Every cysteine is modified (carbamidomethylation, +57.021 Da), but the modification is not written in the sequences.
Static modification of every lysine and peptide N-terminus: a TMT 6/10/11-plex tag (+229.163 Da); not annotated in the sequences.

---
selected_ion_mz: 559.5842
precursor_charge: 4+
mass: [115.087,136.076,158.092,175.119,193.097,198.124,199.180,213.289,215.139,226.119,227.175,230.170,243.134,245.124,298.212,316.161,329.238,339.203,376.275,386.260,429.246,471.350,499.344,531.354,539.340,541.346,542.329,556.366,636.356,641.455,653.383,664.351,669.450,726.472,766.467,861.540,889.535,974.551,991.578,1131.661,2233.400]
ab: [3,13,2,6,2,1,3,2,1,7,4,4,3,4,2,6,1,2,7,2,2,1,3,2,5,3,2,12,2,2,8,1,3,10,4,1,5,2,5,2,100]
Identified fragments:
imm. Y 136.076
whole tag 230.170
b1+ 329.238
internal-LPQ 339.203
y1+ 376.275
b2+ 386.260
a3+ 471.350
b3+ 499.344
y2+ 539.340
b4+ 556.366
y3-NH3+ 636.356
a5+ 641.455
y3+ 653.383
b5+ 669.450
b6+ 726.472
y4+ 766.467
a7+ 861.540
b7+ 889.535
y6-NH3+ 974.551
y6+ 991.578
b9+ 1131.661
First choice: VGLGLGYLELPQINYK
Match probability: 0.99
Modified residues: only the fixed ones | Molecular formula: C100[13C]8H173N21[15N]2O27 | Precursor error: -0.2 ppm | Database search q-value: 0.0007 | Organism: Homo sapiens | Order not fixed by the main ion series: L8-E9, P11-Q12

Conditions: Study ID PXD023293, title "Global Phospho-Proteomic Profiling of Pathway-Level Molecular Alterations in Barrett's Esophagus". Biological source: Homo sapiens. Sample conditions: material: esophageal biopsy; multiplexed: Barrett's esophagus, paired adjacent normal and non-Barrett's control biopsies. Proteins were digested with trypsin. Instrument = Q Exactive HF-X. Multiply charged fragments may be listed at their singly charged m/z, since the data were charge-deconvoluted.